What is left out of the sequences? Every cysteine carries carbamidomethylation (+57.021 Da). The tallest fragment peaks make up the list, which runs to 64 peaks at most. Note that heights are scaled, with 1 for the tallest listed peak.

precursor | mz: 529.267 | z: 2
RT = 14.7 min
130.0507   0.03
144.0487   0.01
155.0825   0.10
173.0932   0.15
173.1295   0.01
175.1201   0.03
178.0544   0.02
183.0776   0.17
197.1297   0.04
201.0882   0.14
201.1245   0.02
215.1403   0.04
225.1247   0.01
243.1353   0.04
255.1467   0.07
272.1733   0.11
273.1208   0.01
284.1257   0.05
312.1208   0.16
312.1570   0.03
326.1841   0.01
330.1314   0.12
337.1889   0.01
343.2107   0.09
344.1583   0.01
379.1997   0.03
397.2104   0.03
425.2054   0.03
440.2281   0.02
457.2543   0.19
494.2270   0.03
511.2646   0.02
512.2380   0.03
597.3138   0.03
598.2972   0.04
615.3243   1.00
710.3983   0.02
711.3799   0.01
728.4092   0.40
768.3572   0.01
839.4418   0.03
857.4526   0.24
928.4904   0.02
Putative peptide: EAELSANAPR
Probability: 0.99
Modifications: none
Molecular formula: C43H72N14O17
Share of listed intensity explained: 90%
Protein: Hydrazine synthase subunit alpha (kuste2861, Q1Q0T2)
Location: 751-760
Species: Kuenenia stuttgartiensis
Neutral mass: 1056.519 Da
Cleavage: one end was not made by the enzyme
Peak annotations:
130.0507   0.03 ?
144.0487   0.01 ?
155.0825   0.10 ?
173.0932   0.15 a2
173.1295   0.01 int LS-CO
175.1201   0.03 y1
178.0544   0.02 ?
183.0776   0.17 b2-H2O
197.1297   0.04 ?
201.0882   0.14 b2
201.1245   0.02 int LS
215.1403   0.04 int EL-CO
225.1247   0.01 int EL-H2O
243.1353   0.04 int EL
255.1467   0.07 y2-NH3
272.1733   0.11 y2
273.1208   0.01 int SAN
284.1257   0.05 ?
312.1208   0.16 b3-H2O
312.1570   0.03 ?
326.1841   0.01 y3-NH3
330.1314   0.12 b3
337.1889   0.01 ?
343.2107   0.09 y3
344.1583   0.01 int SANA
379.1997   0.03 ?
397.2104   0.03 ?
425.2054   0.03 b4-H2O
440.2281   0.02 y4-NH3
457.2543   0.19 y4
494.2270   0.03 ?
511.2646   0.02 y5-NH3
512.2380   0.03 b5-H2O
597.3138   0.03 y6-H2O
598.2972   0.04 y6-NH3
615.3243   1.00 y6
710.3983   0.02 y7-H2O
711.3799   0.01 y7-NH3
728.4092   0.40 y7
768.3572   0.01 b8-H2O
839.4418   0.03 y8-H2O
857.4526   0.24 y8
928.4904   0.02 y9

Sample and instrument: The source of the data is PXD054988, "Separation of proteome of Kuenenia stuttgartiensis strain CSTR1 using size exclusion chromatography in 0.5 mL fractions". Origin (species): Candidatus Kuenenia stuttgartensis. French press lysis, SEC (Superdex 200, 100 mM ammonium bicarbonate), GAPDH internal standard, DTT/IAA, trypsin digestion, C18 desalting, nano-LC-MS/MS on Orbitrap Fusion, 60 min gradient. The peptides come from proteins digested with trypsin. The peptide ions were fragmented by HCD; the mass spectrometer was Orbitrap Fusion.